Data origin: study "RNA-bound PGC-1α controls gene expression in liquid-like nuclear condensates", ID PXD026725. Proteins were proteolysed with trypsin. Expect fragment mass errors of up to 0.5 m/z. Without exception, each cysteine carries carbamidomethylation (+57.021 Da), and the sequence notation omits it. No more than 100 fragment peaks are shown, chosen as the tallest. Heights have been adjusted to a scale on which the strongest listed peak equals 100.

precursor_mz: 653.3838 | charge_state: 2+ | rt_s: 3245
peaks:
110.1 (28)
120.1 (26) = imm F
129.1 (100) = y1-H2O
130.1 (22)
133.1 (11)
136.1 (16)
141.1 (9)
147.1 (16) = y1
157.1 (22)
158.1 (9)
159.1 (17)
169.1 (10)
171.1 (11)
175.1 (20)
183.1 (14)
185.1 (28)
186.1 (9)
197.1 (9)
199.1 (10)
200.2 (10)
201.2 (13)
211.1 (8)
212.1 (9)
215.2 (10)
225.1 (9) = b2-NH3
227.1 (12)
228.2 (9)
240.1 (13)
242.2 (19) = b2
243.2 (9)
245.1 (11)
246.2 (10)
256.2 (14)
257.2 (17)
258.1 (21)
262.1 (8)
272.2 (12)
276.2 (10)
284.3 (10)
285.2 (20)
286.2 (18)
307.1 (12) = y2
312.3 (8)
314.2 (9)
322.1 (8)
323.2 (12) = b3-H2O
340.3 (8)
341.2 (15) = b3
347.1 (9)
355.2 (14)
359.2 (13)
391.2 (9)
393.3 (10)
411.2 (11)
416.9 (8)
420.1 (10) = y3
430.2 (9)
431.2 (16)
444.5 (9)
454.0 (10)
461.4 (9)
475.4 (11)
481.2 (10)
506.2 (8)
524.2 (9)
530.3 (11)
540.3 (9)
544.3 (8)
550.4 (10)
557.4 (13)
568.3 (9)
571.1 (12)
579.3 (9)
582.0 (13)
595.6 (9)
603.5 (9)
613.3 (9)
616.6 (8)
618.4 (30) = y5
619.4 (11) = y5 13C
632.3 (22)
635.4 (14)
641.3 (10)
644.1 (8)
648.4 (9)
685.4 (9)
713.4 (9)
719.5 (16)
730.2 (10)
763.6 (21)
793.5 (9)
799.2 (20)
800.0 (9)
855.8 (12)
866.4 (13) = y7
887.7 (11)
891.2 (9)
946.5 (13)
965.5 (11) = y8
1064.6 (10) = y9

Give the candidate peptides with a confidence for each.
1. IKVVFTPTICK (99%)

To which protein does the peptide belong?
Latent-transforming growth factor beta-binding protein 2 (Ltbp2, O08999), residues 336 to 346.

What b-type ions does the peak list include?
b2 and b3.

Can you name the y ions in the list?
y1, y2, y3, y5, y7, y8 and y9.

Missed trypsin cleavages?
Yes, 1: after K2.